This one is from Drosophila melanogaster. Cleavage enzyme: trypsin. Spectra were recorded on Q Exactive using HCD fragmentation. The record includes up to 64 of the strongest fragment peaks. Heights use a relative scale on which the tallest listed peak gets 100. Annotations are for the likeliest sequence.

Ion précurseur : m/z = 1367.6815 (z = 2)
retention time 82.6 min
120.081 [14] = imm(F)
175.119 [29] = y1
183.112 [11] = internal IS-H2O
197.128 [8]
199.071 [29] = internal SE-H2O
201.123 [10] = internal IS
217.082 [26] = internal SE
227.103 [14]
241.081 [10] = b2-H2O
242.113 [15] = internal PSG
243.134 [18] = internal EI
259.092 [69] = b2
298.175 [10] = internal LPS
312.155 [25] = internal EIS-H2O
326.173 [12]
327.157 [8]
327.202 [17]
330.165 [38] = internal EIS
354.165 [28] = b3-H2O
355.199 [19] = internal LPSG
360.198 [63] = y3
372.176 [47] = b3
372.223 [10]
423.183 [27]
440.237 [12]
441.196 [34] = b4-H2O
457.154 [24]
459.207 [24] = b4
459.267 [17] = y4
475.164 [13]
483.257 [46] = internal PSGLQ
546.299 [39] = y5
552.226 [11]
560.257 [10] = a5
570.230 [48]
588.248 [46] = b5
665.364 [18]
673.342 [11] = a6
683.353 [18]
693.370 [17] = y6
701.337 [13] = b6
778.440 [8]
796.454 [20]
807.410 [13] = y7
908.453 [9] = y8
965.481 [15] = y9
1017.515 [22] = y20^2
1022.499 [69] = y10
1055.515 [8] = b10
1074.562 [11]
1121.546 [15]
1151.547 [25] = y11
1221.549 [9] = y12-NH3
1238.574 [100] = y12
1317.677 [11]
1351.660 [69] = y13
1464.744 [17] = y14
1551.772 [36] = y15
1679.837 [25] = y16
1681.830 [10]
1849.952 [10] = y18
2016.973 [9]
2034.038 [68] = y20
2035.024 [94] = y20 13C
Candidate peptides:
1. EEISELPSGLQSIISEGGTNFSVGQR (99%)
PTMs: none
Theoretical neutral mass: 2733.3457 Da
Bonds covered: 21 of 25
Measured neutral mass: 2733.348 Da
Stretches of unproven order: P7-S8, G9-L10, G24-Q25